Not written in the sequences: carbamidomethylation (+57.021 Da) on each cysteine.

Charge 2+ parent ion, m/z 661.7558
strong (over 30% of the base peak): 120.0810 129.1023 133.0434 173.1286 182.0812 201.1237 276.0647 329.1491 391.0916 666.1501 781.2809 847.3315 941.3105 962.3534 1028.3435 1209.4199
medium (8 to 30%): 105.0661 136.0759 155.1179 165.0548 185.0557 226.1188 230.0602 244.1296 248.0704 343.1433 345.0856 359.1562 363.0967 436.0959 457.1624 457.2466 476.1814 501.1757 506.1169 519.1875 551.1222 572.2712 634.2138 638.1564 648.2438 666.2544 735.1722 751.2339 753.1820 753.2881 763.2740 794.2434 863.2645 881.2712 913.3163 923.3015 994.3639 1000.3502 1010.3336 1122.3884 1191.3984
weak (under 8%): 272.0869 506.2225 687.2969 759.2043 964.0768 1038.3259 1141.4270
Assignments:
182.0812  y1 +Y
329.1491  y2 +F
457.2466  y3 +K
572.2712  y4 +D
687.2969  y5 +D
847.3315  y6 +C
962.3534  y7 +D
1122.3884  y8 +C
1209.4199  y9 +S
201.1237  b2 +LS
476.1814  b4 +CD
751.2339  b6 +CD
994.3639  b8 +DK
1141.4270  b9 +F
1191.3984  y9-H2O
343.1433  b3-H2O
173.1286  a2
230.0602  int SC-H2O
244.1296  int DK
248.0704  int SC
276.0647  int CD
345.0856  int SCD-H2O
359.1562  int DDK
363.0967  int SCD
391.0916  int DCD
436.0959  int CDC
506.1169  int DCDD
506.2225  int DDKF
519.1875  int CDDK
551.1222  int CDCD
120.0810  immonium F
133.0434  immonium C(cam)
136.0759  immonium Y
Hits:
- LSCDCDDKFY: 99%
Molecular formula: C55H79N13O21S2
Share of listed intensity explained: 62%
Backbone bonds with an ion: 9 of 9

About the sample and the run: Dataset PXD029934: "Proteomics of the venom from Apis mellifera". The sample originates from Apis mellifera. Crude venom squeezed from glands and reservoirs into water; reduced, alkylated, trypsin-digested, desalted on C18; nano-LC on Acclaim PepMap C18 (123 min gradient) with Q Exactive HF-X, label-free data-dependent acquisition. Conditions of this sample: material: crude venom. Protein cleavage by trypsin. The measurements were made on Q Exactive HF-X.